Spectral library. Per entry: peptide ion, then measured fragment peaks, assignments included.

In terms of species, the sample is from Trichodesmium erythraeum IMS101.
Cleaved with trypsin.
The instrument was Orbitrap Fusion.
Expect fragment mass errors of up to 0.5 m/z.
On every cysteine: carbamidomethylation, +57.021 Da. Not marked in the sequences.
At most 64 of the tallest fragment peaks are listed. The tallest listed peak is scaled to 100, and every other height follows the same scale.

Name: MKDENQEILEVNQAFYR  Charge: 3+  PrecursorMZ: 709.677
```
{136.06, 19} "immonium Y"
{169.02, 18}
{175.02, 44} "y(1)"
{201.07, 16}
{215.01, 28}
{226.05, 17}
{243.09, 47} "y(3)(2+) or b(2)-17"
{243.99, 17}
{338.04, 22} "y(2)"
{339.13, 19}
{372.07, 14}
{438.10, 17} "b(7)(2+)"
{451.91, 18}
{464.14, 17}
{468.14, 15} "y(3)-17"
{485.17, 42} "y(3)"
{486.13, 19}
{487.12, 19}
{517.24, 14}
{529.15, 15}
{556.15, 64} "y(4)"
{557.20, 35}
{576.21, 16}
{599.12, 14}
{600.02, 17}
{616.17, 15} "b(10)(2+)"
{617.05, 17}
{667.23, 19} "y(5)-17"
{684.29, 33} "y(5)"
{685.27, 17} "y(5)+i"
{702.24, 27}
{721.24, 17}
{729.22, 17} "b(6)-17"
{730.14, 27}
{781.32, 24}
{798.28, 100} "y(6)"
{799.27, 51} "y(6)+i"
{800.33, 36}
{809.21, 18}
{842.23, 14}
{850.22, 26}
{858.34, 19}
{863.33, 25}
{875.29, 51} "b(7)"
{876.27, 16} "b(7)+i"
{880.23, 25}
{885.29, 19}
{897.34, 67} "y(7)"
{898.30, 45} "y(7)+i"
{949.37, 38}
{950.41, 43}
{970.33, 14} "b(8)-18"
{988.37, 19} "b(8)"
{989.32, 23}
{1008.38, 16} "y(8)-18"
{1009.31, 24}
{1026.33, 68} "y(8)"
{1027.46, 45} "y(8)+i"
{1048.40, 15}
{1049.45, 20}
{1139.48, 43} "y(9)"
{1140.43, 36} "y(9)+i"
{1178.46, 20}
{1230.38, 15} "b(10)"
```
Confidence: 99%

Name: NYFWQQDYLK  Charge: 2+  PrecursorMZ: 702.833
```
{129.09, 23} "y(1)-18"
{136.05, 72} "immonium Y"
{146.05, 11}
{159.08, 37} "immonium W"
{175.04, 18}
{183.03, 18}
{187.06, 14}
{201.04, 11}
{202.99, 14}
{205.09, 12}
{230.97, 11}
{233.00, 25}
{240.00, 11}
{250.00, 100} "a(2)"
{251.05, 15}
{257.03, 12}
{260.07, 27} "y(2)"
{276.98, 11}
{278.02, 20} "b(2)"
{312.07, 13}
{338.07, 11}
{341.12, 11}
{355.08, 16}
{389.09, 12}
{401.08, 15}
{407.14, 21} "b(3)-18"
{408.07, 21}
{423.19, 28} "y(3)"
{425.08, 54} "b(3)"
{426.02, 20} "b(3)+i"
{517.19, 13}
{518.12, 17}
{524.10, 13}
{526.11, 10}
{535.14, 11}
{538.25, 21} "y(4)"
{555.14, 13}
{556.59, 14}
{557.25, 11}
{586.04, 12}
{609.13, 13}
{622.17, 11}
{623.84, 17}
{630.26, 19}
{631.22, 13}
{631.55, 12}
{644.93, 13}
{648.22, 15} "y(5)-18"
{649.30, 19}
{666.27, 19} "y(5)"
{680.25, 13}
{717.23, 11}
{752.24, 10}
{776.29, 16} "y(6)-18"
{777.28, 20} "y(6)-17"
{794.30, 34} "y(6)"
{861.33, 25}
{878.26, 15}
{916.25, 13}
{962.32, 19}
{980.39, 31} "y(7)"
{981.39, 19} "y(7)+i"
{1127.41, 22} "y(8) or b(8)-18"
{1128.45, 11}
```
Confidence: 99%

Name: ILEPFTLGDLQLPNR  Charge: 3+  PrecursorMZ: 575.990
```
{173.08, 32}
{175.11, 47} "y(1)"
{199.10, 53} "a(2)"
{215.02, 25}
{217.05, 20}
{227.08, 21} "b(2)"
{286.00, 27}
{289.07, 20} "y(2)"
{328.16, 34} "a(3)"
{334.02, 18}
{338.05, 16}
{341.09, 16}
{344.99, 20}
{346.22, 20}
{369.26, 16}
{371.05, 20}
{386.16, 100} "y(3)"
{387.18, 19} "y(3)+i"
{388.06, 16}
{411.74, 18}
{413.04, 29}
{415.12, 23}
{429.01, 17}
{433.22, 26}
{450.28, 17}
{454.16, 21}
{459.25, 27}
{473.06, 19}
{482.14, 16}
{488.17, 25}
{499.17, 67} "y(4)"
{500.17, 17} "y(4)+i"
{507.13, 22}
{522.92, 24}
{548.10, 21}
{548.61, 23}
{566.73, 22}
{589.23, 17}
{595.27, 25}
{596.25, 27}
{597.28, 21}
{607.01, 16}
{610.22, 20}
{613.20, 26}
{627.24, 39} "y(5)"
{627.70, 23}
{628.23, 24}
{630.26, 16}
{631.12, 27}
{640.66, 17}
{647.72, 17}
{664.38, 16}
{702.24, 16}
{745.76, 16}
{749.93, 17}
{764.26, 21}
{768.80, 21}
{792.27, 20}
{794.34, 17}
{805.69, 17}
{851.25, 27}
{855.32, 23} "y(7)"
{912.41, 21} "y(8)"
{914.37, 23}
```
Confidence: 99%

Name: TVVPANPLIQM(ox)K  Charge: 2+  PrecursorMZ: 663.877
```
{129.09, 19} "y(1)-18"
{130.10, 12}
{136.02, 14}
{169.10, 23}
{173.05, 90} "a(2)"
{174.99, 14}
{185.07, 13}
{201.10, 100} "b(2)"
{244.08, 11}
{255.05, 13}
{283.05, 36}
{325.21, 14}
{335.06, 14}
{340.14, 12}
{404.12, 12} "y(3)-18"
{405.09, 12}
{406.14, 11}
{422.15, 16} "y(3)"
{452.18, 18}
{476.24, 16}
{484.29, 23}
{491.20, 12}
{493.22, 30}
{494.10, 12}
{502.09, 12}
{503.04, 18}
{514.14, 26}
{516.09, 15}
{526.14, 11}
{530.07, 12}
{533.15, 13}
{535.24, 25} "y(4)"
{546.67, 21}
{547.96, 13}
{555.10, 16}
{560.21, 23}
{562.20, 15}
{563.12, 16}
{566.05, 11}
{570.25, 11}
{583.82, 14}
{606.28, 33}
{612.28, 13}
{617.20, 13}
{617.62, 23}
{681.34, 31}
{688.28, 16}
{689.28, 15}
{745.38, 79} "y(6)"
{746.28, 27} "y(6)+i"
{795.32, 12}
{796.24, 14}
{815.32, 13}
{828.41, 15}
{859.32, 17} "y(7)"
{860.37, 19}
{866.41, 20}
{884.47, 15}
{930.33, 21} "y(8)"
{958.42, 13}
{963.52, 52}
{964.51, 20}
{1027.43, 31} "y(9)"
{1028.41, 21} "y(9)+i"
```
Confidence: 99%

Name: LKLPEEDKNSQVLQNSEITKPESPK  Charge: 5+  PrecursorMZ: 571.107
```
{128.98, 64} "y(1)-18"
{130.16, 17}
{147.09, 17} "y(1)"
{185.09, 11}
{197.10, 20}
{199.03, 12}
{202.07, 12}
{215.12, 14}
{226.08, 12} "y(2)-18"
{226.99, 14}
{242.13, 38} "b(2)"
{243.11, 16}
{244.06, 30} "y(2)"
{270.14, 31}
{314.04, 13} "y(3)-17"
{331.15, 32} "y(3)"
{337.19, 19} "b(3)-18"
{355.17, 42} "b(3)"
{356.19, 24}
{385.08, 13}
{397.09, 11}
{423.21, 11}
{424.11, 15}
{442.08, 25}
{471.11, 13}
{489.64, 11}
{497.15, 11}
{498.11, 11}
{521.19, 11}
{539.20, 13} "y(5)-18"
{548.19, 11}
{557.22, 100} "y(5)"
{558.25, 47} "y(5)+i"
{559.22, 13}
{586.24, 25}
{586.76, 13}
{615.27, 15} "y(11)(2+)"
{615.71, 14}
{641.08, 11}
{642.24, 13}
{653.20, 11}
{661.74, 14}
{662.23, 15}
{670.25, 21}
{670.77, 45}
{671.23, 27}
{671.75, 16}
{677.29, 14}
{679.21, 12} "y(12)(2+)"
{685.26, 21} "y(6)"
{735.79, 14} "y(13)(2+)"
{736.29, 13}
{768.33, 28} "y(7)-18"
{769.35, 27}
{786.34, 63} "y(7)"
{787.32, 21} "y(7)+i"
{809.32, 21}
{817.24, 20}
{899.37, 22} "y(8)"
{900.37, 14} "y(8)+i"
{928.25, 18}
{1027.35, 17}
{1028.40, 27} "y(9)"
{1115.45, 11} "y(10)"
```
Confidence: 99%